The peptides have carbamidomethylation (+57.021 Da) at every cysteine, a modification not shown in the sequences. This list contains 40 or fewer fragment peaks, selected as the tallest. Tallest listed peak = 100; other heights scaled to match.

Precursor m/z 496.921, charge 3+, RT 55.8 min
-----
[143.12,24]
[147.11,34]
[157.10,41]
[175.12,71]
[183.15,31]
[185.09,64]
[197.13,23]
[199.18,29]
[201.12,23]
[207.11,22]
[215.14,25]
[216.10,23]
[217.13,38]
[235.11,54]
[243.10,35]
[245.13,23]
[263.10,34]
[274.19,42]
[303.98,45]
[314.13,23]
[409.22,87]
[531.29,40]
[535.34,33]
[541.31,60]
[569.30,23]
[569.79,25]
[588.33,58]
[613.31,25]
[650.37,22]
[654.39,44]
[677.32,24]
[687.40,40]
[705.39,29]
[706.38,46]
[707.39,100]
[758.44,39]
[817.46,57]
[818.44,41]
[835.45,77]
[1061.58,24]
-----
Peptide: DPSQPFYLGHTVK
Probability correct: 90%
Other possibilities: nothing close
Modified residues: none; Chemical formula: C69H101N17O20; Theoretical neutral mass: 1487.7409 Da; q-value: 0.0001; Precursor neutral mass: 1487.741 Da; Stretches of unproven order: D1-Q4, P5-F6, G9-V12
Peak assignments: y1 = 147.11; a2 = 185.09; y9++ = 531.29; y5 = 541.31; y6 = 654.39; y7 = 817.46; y9 = 1061.58

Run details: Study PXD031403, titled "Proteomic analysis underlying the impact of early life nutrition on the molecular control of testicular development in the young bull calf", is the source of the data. Material from Bos taurus was analysed. Recorded for this sample: material: testes parenchyma. Enzyme: trypsin. Tandem mass spectra were obtained on Q Exactive by means of HCD fragmentation.